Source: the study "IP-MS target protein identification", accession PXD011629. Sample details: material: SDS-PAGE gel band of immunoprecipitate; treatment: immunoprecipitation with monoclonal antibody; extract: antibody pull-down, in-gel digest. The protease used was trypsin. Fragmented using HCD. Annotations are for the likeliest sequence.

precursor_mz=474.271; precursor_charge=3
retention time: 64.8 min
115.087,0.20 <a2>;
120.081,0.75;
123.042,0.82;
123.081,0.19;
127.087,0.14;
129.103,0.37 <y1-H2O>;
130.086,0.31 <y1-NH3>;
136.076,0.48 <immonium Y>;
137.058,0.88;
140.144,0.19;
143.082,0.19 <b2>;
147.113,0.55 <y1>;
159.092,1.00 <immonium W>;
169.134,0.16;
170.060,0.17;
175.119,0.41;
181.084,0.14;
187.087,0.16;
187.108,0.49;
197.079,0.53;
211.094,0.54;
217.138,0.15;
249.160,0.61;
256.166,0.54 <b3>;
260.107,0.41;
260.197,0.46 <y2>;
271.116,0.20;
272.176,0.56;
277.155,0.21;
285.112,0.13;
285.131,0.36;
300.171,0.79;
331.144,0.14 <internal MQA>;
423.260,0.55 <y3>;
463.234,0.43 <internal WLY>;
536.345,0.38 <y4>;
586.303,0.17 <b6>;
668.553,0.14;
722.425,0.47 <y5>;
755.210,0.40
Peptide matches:
1. AAIMQALWLYIK [99%]
Modifications: none | Chemical formula: C69H109N15O15S | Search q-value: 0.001 | Source protein: SWI/SNF-related matrix-associated actin-dependent regulator of chromatin subfamily D member 2 (SMARCD2, Q92925) | Protein's organism: Homo sapiens | Order taken from the database: M4-A6